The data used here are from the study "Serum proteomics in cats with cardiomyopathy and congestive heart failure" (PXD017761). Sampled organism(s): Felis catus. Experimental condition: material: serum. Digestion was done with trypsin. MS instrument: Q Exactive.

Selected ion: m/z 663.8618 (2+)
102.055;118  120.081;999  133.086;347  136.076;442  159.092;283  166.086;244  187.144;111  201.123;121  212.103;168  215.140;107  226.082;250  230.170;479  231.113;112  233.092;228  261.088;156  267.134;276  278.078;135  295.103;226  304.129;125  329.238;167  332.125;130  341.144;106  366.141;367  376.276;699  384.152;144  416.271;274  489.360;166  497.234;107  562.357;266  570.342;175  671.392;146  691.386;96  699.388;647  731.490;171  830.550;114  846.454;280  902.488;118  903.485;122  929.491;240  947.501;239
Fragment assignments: immonium E at 102.055, immonium F at 120.081, y1 at 166.086, whole tag at 230.170, y2 at 267.134, b1 at 329.238, b2 at 416.271, b4 at 570.342, a5 at 671.392, b5 at 699.388, b6 at 846.454, b7-H2O at 929.491, b7 at 947.501
Top candidate: (tmt)-VSPGEFTITF
Probability correct: 99%
Not ruled out: none
Modifications: a TMT 6/10/11-plex tag on the N-terminus
Calculated mass: 1325.7070 Da
Bond coverage: 8 of 9
Protein match: Vitellogenin domain-containing protein (APOB, A0ABI7X5H2)
Residues: 4432-4441
Protein's organism: Felis catus
Measured neutral mass: 1325.709 Da
Stretches of unproven order: P3-G4